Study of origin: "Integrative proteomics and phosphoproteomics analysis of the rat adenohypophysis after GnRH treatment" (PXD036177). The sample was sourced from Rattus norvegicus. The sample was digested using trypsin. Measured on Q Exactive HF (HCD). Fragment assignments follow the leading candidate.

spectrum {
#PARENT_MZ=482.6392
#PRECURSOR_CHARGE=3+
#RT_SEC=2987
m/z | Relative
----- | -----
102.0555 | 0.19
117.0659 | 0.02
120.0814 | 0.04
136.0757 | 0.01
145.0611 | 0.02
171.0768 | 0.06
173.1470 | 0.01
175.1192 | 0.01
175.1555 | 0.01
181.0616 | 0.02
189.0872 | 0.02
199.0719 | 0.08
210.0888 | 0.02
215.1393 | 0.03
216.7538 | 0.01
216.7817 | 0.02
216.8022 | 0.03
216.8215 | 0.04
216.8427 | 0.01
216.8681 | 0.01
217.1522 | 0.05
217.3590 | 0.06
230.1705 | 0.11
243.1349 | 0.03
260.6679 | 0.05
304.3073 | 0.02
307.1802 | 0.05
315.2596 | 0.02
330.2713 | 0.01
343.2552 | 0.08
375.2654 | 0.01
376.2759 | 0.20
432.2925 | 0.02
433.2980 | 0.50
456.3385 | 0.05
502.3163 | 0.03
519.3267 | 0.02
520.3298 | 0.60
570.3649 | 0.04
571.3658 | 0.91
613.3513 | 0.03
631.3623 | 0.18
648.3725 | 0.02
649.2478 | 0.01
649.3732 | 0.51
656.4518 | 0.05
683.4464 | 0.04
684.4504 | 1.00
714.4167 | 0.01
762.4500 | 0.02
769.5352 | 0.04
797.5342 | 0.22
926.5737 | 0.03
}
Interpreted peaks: 376.2759 [y1 +K[TMT6plex]] | 433.2980 [y2 +G] | 217.1522 [y2²⁺] | 520.3298 [y3 +S] | 260.6679 [y3²⁺] | 649.3732 [y4 +E] | 762.4500 [y5 +I] | 343.2552 [b1 +[TMT6plex]-I] | 456.3385 [b2 +L] | 571.3658 [b3 +D] | 684.4504 [b4 +L] | 797.5342 [b5 +I] | 926.5737 [b6 +E] | 502.3163 [y3-H2O] | 631.3623 [y4-H2O] | 315.2596 [a1] | 656.4518 [a4] | 769.5352 [a5] | 117.0659 [internal SG-CO] | 145.0611 [internal SG] | 215.1393 [internal IE-CO] | 243.1349 [internal IE] | 102.0555 [Imm-E] | 230.1705 [whole tag]
Putative peptide: [TMT6plex]-ILDLIESGK[TMT6plex], 99%
Molecular formula: C60[13C]8H118N12[15N]2O19 | Monoisotopic mass: 1444.8907 Da | Mass error: +3.5 ppm | Cleavages seen: 8 of 8 | Observed mass: 1444.896 Da | Order taken from the database: none